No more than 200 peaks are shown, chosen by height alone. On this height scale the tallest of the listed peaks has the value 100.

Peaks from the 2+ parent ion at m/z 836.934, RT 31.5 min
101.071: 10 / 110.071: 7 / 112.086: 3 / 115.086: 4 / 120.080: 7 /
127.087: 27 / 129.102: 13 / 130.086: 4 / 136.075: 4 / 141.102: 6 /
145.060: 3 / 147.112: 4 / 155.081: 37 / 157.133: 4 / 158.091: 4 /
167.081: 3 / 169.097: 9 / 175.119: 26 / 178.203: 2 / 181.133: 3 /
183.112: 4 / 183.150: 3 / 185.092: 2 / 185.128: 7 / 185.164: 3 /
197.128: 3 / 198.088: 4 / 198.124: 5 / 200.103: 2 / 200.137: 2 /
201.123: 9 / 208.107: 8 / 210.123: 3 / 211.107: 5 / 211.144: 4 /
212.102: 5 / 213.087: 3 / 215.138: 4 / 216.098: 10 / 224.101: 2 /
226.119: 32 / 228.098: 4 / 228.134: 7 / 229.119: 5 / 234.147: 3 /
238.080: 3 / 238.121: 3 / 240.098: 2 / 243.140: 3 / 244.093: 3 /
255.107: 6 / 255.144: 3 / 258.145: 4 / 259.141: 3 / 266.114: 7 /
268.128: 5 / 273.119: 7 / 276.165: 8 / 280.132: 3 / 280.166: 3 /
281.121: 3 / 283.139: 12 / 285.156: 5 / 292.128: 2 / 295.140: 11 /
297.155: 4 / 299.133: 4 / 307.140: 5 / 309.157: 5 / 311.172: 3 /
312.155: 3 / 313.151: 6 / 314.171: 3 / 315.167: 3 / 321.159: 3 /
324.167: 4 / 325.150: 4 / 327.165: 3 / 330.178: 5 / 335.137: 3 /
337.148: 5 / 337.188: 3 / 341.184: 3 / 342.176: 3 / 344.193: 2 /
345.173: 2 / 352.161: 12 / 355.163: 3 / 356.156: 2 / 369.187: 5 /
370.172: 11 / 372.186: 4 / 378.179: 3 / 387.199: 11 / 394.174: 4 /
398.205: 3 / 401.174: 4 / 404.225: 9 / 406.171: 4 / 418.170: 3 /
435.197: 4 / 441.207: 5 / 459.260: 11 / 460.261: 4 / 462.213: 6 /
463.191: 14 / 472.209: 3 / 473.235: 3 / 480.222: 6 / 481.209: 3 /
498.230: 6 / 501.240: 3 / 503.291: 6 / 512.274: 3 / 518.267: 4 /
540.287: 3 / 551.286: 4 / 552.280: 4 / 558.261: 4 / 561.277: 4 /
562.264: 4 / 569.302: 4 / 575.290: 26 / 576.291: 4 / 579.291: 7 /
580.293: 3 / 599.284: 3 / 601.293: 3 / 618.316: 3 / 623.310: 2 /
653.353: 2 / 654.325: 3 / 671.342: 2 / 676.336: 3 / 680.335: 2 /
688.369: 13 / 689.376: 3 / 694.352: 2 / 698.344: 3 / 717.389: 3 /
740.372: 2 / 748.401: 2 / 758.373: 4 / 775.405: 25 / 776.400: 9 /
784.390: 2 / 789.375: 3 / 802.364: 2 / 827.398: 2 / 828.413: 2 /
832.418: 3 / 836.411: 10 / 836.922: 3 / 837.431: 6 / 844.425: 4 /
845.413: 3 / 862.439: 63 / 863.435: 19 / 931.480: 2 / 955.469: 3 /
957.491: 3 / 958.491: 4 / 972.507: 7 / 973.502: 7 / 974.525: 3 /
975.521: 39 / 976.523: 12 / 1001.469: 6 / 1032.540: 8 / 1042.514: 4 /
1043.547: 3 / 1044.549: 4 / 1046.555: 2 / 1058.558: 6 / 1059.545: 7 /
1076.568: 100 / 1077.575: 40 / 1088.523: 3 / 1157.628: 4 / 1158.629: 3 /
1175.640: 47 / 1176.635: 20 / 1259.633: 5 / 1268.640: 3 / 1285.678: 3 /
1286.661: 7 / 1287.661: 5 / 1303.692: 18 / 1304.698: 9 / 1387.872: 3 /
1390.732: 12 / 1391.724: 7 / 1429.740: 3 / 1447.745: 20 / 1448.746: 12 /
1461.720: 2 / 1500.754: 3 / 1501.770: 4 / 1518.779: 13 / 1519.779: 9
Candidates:
1. GPAGSQVTLSSLGNQTR: confident, 99%
Chemical formula: C68H117N23O26
Calculated mass: 1671.8540 Da
Cleavages seen: 15 of 16
Measured neutral mass: 1671.853 Da
Labelled peaks: 101.071: imm(Q), 112.086: imm(R-NH3), 127.087: a2+, 141.102: int PA-CO, 145.060: int GS, 155.081: b2+, 158.091: y1-NH3+, 169.097: int PA, 175.119: y1+, 183.112: int VT-H2O, 197.128: int TL-H2O, 198.088: int SQ-H2O, 198.124: a3+, 200.137: int QV-CO, 201.123: int VT, 208.107: b3-H2O+, 215.138: int TL, 216.098: int SQ, 226.119: b3+, 228.134: int QV, 255.107: int GSQ-H2O, 255.144: a4+, 258.145: int SLG, 259.141: y2-NH3+, 273.119: int GSQ, 276.165: y2+, 283.139: b4+, 285.156: int LGN, 297.155: int SQV-H2O, 313.151: int PAGS, 315.167: int SQV, 342.176: a5+, 352.161: b5-H2O+, 370.172: b5+, 372.186: int GSQV, 387.199: y3-NH3+, 401.174: int GNQT, 404.225: y3+, 441.207: int PAGSQ, 480.222: b6-H2O+, 481.209: b6-NH3+, 498.230: b6+, 501.240: y4-NH3+, 518.267: y4+, 558.261: y5-NH3+, 575.290: y5+, 576.291: y5+ iso1, 579.291: b7-H2O+, 580.293: b7-H2O+ iso1, 671.342: y6-NH3+, 680.335: b8-H2O+, 688.369: y6+, 689.376: y6+ iso1, 698.344: b8+, 758.373: y7-NH3+, 775.405: y7+, 828.413: prec-NH3++, 844.425: y8-H2O+, 845.413: y8-NH3+, 862.439: y8+, 863.435: y8+ iso1, 958.491: y9-NH3+, 975.521: y9+, 976.523: y9+ iso1, 1058.558: y10-H2O+, 1059.545: y10-NH3+, 1076.568: y10+, 1077.575: y10+ iso1, 1157.628: y11-H2O+, 1158.629: y11-H2O+ iso1, 1175.640: y11+, 1176.635: y11+ iso1, 1285.678: y12-H2O+, 1286.661: y12-NH3+, 1287.661: y12-NH3+ iso1, 1303.692: y12+, 1304.698: y12+ iso1, 1390.732: y13+, 1391.724: y13+ iso1, 1429.740: y14-H2O+, 1447.745: y14+, 1448.746: y14+ iso1, 1501.770: y15-NH3+, 1518.779: y15+, 1519.779: y15+ iso1

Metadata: The sample: run type: standard. Fragmentation | HCD. Material: synthetic peptides.